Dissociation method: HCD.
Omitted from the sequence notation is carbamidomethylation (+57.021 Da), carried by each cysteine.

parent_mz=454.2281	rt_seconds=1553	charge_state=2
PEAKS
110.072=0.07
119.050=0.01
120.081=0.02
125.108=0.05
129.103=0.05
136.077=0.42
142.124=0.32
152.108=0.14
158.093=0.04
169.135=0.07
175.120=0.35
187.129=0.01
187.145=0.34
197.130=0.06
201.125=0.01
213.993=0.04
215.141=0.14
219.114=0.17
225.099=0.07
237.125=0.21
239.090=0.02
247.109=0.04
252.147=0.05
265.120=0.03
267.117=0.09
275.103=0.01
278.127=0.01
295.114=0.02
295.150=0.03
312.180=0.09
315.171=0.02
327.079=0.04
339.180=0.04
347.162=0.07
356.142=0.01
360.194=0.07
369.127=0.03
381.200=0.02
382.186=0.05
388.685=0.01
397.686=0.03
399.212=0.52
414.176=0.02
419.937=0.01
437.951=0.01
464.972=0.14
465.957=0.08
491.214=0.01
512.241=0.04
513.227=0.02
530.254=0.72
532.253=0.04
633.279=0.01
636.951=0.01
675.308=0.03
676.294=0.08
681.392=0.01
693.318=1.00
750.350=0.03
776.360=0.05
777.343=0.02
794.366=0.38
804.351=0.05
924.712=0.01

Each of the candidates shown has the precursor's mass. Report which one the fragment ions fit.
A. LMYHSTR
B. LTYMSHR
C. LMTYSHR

Choose B, LTYMSHR. Totals of matched b and y ions: 3 for A, 9 for B and 5 for C.

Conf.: 99%
Peak labels: 110.07 is Imm-H, 136.08 is Imm-Y, 158.09 is y1-NH3, 175.12 is y1, 187.15 is a2, 197.13 is b2-H2O, 215.14 is b2, 225.10 is internal-SH, 237.13 is internal-TY-CO, 247.11 is internal-TY-H2O, 265.12 is internal-TY, 267.12 is internal-YM-CO, 295.11 is internal-YM, 295.15 is y2-NH3, 312.18 is y2, 347.16 is y5(2+), 356.14 is internal-MSH, 360.19 is b3-H2O, 381.20 is y3-H2O, 382.19 is y3-NH3, 388.69 is y6-H2O(2+), 397.69 is y6(2+), 399.21 is y3, 512.24 is y4-H2O, 513.23 is y4-NH3, 530.25 is y4, 675.31 is y5-H2O, 676.29 is y5-NH3, 693.32 is y5, 776.36 is y6-H2O, 777.34 is y6-NH3, 794.37 is y6